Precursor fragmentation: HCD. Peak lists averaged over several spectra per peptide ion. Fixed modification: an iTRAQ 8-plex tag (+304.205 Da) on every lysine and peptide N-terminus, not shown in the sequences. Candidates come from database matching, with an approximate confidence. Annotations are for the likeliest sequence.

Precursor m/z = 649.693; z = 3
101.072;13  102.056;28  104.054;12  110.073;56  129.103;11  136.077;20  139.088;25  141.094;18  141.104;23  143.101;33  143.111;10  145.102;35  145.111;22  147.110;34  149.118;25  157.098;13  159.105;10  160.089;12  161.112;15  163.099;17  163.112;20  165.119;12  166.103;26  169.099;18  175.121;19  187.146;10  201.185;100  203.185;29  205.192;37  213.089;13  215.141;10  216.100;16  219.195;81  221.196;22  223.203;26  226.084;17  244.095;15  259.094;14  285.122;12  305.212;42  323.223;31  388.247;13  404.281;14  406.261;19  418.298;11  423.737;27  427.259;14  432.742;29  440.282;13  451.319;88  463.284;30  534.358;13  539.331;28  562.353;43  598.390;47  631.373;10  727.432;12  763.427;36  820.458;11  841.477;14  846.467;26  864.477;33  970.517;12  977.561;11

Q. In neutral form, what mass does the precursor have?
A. 1946.057 Da, i.e. (m/z − 1.00728) × 3.

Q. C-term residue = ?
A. Lysine, K.

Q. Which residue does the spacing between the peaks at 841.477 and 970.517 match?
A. Delta = 129.040; match: glutamate (E) (residue mass 129.043).

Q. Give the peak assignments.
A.
451.319: y1
598.390: y2
562.353: b3
305.212: cleaved tag
763.427: b5
864.477: b6
463.284: b2
102.056: imm E
846.467: b6-H2O
406.261: b1
841.477: y4
534.358: a3
970.517: y5
727.432: y3
977.561: b7
631.373: b4-H2O

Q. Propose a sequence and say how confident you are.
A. {"TGVSNTLENEFK": "99%"}

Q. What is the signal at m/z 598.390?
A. The signal at m/z 598.390 is annotated y2: the last 2 residues (FK), charge 1+.

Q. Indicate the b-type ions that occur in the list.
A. b1, b2, b3, b5, b6 and b7.

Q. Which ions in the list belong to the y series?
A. y1, y2, y3, y4 and y5.

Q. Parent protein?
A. Chaperone protein Skp (skp, P0AEU7), residues 40 to 51.